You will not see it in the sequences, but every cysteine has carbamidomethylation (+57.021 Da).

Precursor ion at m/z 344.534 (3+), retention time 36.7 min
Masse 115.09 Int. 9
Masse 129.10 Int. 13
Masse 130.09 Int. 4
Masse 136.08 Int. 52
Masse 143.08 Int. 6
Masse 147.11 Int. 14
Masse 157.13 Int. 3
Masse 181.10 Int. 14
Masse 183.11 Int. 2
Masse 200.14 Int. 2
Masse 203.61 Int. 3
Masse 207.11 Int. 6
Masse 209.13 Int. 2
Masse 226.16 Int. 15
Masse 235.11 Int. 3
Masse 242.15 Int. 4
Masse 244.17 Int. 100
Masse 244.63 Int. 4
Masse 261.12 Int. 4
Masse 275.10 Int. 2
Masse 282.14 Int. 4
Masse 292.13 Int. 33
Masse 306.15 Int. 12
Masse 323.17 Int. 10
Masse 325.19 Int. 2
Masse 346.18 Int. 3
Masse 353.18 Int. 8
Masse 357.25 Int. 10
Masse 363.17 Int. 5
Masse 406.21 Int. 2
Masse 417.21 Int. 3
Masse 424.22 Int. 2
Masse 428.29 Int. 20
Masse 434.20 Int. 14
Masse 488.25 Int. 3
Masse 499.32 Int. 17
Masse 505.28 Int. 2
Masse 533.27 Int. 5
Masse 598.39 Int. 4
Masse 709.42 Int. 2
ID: AAYQVAALPK [0.99]
Formula: C48H78N12O13
Calculated monoisotopic mass: 1030.5811 Da
Matched intensity: 83%
Protein match: 2-iminobutanoate/2-iminopropanoate deaminase (RIDA, P52758)
Protein positions: 108-117
Matched peaks: {"147.11": "y1", "244.17": "y2", "357.25": "y3", "428.29": "y4", "499.32": "y5", "598.39": "y6", "143.08": "b2", "306.15": "b3", "434.20": "b4", "533.27": "b5", "129.10": "y1-H2O", "130.09": "y1-NH3", "226.16": "y2-H2O", "709.42": "y7-NH3", "115.09": "a2", "406.21": "a4", "505.28": "a5", "207.11": "internal AY-CO", "235.11": "internal AY", "242.15": "internal VAA", "292.13": "internal YQ", "363.17": "internal AYQ", "136.08": "immonium Y"}

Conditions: The sample derives from Homo sapiens. The protease here was trypsin. How were the ions fragmented? By HCD.